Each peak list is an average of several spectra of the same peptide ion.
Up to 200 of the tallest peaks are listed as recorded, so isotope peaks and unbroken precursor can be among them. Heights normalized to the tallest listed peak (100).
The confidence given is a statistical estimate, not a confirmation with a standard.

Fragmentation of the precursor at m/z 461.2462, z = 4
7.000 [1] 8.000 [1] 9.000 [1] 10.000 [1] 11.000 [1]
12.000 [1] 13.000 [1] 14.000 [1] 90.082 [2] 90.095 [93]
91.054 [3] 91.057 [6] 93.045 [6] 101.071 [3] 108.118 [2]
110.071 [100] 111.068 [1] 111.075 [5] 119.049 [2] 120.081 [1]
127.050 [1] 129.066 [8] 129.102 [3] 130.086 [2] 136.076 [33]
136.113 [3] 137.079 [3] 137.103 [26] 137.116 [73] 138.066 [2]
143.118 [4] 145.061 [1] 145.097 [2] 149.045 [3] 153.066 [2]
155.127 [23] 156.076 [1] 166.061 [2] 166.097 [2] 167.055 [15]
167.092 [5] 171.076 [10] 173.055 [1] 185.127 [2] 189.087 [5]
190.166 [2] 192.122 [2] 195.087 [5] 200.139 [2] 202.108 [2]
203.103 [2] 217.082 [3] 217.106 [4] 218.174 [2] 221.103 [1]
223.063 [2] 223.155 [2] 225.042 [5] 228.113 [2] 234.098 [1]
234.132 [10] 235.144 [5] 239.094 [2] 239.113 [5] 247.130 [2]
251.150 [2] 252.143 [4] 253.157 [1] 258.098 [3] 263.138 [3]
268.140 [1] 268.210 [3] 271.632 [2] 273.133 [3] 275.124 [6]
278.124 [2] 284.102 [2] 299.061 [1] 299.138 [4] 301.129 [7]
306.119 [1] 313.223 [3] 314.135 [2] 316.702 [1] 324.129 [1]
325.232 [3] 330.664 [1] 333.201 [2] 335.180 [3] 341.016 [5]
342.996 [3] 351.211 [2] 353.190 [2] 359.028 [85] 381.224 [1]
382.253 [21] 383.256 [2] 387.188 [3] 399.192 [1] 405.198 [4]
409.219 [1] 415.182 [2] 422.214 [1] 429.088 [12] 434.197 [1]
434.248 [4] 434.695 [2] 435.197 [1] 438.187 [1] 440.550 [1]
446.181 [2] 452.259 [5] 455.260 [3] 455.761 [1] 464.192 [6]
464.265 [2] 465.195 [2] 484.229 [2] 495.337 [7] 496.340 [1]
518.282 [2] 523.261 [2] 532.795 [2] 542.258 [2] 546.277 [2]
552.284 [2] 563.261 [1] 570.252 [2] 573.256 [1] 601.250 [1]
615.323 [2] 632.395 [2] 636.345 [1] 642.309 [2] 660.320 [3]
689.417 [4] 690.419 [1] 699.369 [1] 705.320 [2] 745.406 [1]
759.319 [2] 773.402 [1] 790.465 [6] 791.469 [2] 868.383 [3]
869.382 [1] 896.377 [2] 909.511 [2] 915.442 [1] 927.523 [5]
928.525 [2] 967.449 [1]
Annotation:
ion	m/z
y1 +K[Label:13C(6)15N(2)]	155.127
y2 +I	268.210
y3 +G	325.232
y4 +G	382.253
y5 +I	495.337
y6 +H	632.395
y6²⁺	316.702
y7 +G	689.417
y8 +T	790.465
y9 +H	927.523
y9²⁺	464.265
y10²⁺ +H	532.795
b2 +TD	217.082
b3 +K[Label:13C(6)15N(2)]	353.190
b4 +V	452.259
b5 +Y	615.323
b7 +YH	915.442
y1-H2O	137.116
y9-H2O	909.511
y9-H2O²⁺	455.260
b3-H2O	335.180
b4-H2O	434.248
a2	189.087
internal DK[Label:13C(6)15N(2)]V	351.211
internal TGHI	409.219
internal YHH	438.187
internal YYH	464.192
internal VYYH	563.261
internal YYHH	601.250
H immonium	110.071
Y immonium	136.076
H immonium+i	111.075
Y immonium+i	137.079
y4+i	383.256
y9-H2O²⁺+i	455.761
internal YYH+i	465.195
y5+i	496.340
y7+i	690.419
y8+i	791.469
y9+i	928.525
Suggested sequence: TDK[Label:13C(6)15N(2)]VYYHHTGHIGGIK[Label:13C(6)15N(2)] 0.99
Mods: a heavy SILAC label on K3 and a heavy SILAC label on K16
Elemental formula: C71[13C]12H124N20[15N]4O23
Matched intensity: 42%
Bond coverage: 14 of 15
Protein: Large ribosomal subunit protein uL13 (rplM, P0AA10)
Protein positions: 70-85
Order taken from the database: T1-D2

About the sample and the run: The sample derives from Escherichia coli. The peptide ions were fragmented by HCD.